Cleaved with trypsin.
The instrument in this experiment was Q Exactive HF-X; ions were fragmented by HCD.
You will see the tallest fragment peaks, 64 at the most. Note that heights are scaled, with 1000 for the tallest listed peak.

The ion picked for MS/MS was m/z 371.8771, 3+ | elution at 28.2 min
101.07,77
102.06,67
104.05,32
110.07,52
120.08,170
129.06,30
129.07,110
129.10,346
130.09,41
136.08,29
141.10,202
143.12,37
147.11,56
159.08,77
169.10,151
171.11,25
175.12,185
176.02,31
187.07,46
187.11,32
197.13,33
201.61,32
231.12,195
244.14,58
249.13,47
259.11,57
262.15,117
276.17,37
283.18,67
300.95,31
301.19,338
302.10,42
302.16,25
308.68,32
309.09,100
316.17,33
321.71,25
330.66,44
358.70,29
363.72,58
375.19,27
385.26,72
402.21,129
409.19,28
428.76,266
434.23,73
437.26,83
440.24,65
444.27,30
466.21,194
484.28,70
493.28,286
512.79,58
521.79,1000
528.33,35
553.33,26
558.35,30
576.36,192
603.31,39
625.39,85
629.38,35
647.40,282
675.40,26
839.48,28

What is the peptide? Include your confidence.
AGEDVTRPIR (prob. 99%)

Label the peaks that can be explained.
101.07: a2
102.06: imm E
129.07: b2
175.12: y1
302.10: int. GED
321.71: y5 2+
385.26: y3
428.76: y7 2+
484.28: y8-H2O 2+
493.28: y8 2+
512.79: y9-H2O 2+
521.79: y9 2+
625.39: y5-NH3
839.48: y7-NH3

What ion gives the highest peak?
m/z 521.79, ion y9 2+, the last 9 residues (GEDVTRPIR), charge 2+.

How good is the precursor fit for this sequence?
The mass error is +14.0 ppm, as the calculated m/z is 371.8719.

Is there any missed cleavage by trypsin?
No missed cleavages.

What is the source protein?
tRNA pseudouridine synthase B (truB, A0ABM9V1J0, Leuconostoc gasicomitatum), residues 140 to 149.